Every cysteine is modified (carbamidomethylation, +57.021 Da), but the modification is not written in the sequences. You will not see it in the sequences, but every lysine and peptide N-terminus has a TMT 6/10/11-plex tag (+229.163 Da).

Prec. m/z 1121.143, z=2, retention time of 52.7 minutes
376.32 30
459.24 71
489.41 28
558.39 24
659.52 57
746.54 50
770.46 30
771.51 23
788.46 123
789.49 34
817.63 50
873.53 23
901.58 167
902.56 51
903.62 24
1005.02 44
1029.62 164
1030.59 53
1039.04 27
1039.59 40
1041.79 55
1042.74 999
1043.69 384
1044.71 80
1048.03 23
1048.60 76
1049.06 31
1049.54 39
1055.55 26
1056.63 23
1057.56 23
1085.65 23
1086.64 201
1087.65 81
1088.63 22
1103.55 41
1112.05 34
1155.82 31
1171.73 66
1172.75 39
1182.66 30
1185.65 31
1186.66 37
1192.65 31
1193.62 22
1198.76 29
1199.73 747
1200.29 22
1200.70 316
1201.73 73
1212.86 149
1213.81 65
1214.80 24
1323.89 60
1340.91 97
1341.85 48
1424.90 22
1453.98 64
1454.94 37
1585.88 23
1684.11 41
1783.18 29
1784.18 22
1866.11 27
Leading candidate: NN[Deamidated]VTEIQGIPGAASGLIK
Chance of being right: 60%
Next best: N[Deamidated]NVTEIQGIPGAASGLIK (confidence 35%)
The doubt is over which residue is modified.
Neutral mass: 2240.271 Da
Matched peaks, taking the likeliest candidate: 1042.74 y9, 1199.73 b9, 1043.69 y9 M+1, 1086.64 b8, 901.58 b6, 1029.62 b7, 1212.86 y11, 788.46 b5, 1340.91 y12, 1087.65 b8 M+1, 459.24 b2, 1171.73 a9, 1213.81 y11 M+1, 1453.98 y13, 1323.89 y12-NH3, 1030.59 b7 M+1, 902.56 b6 M+1, 817.63 y6, 746.54 y5, 1341.85 y12 M+1, 1684.11 y15, 1454.94 y13 M+1, 789.49 b5 M+1, 1155.82 y10, 770.46 b5-H2O, 376.32 y1, 1182.66 b9-NH3, 1783.18 y16, 489.41 y2, 1866.11 b17, 558.39 b3, 873.53 a6, 1424.90 b12, 1784.18 y16 M+1

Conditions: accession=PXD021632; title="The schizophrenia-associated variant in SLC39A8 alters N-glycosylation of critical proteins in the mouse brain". The study asks whether the schizophrenia-associated A391T variant of the manganese transporter SLC39A8 changes protein N-glycosylation in the brain, using homozygous knock-in mice compared with wild type. Cortex N-glycopeptides from several mice were enriched, TMT-labelled, pooled and fractionated by high-pH reversed phase. These runs are fractions of one multiplexed pool. Experimental condition: organism: Mus musculus; material: cerebral cortex; time: adult; extract: N-glycopeptides (HILIC and multi-lectin enrichment, PNGase F deglycosylated); fraction: 11. Proteins were digested with trypsin. Precursors were fragmented using CID; instrument: Orbitrap Fusion Lumos. Fragments were measured at unit resolution, so match them within 0.5 m/z.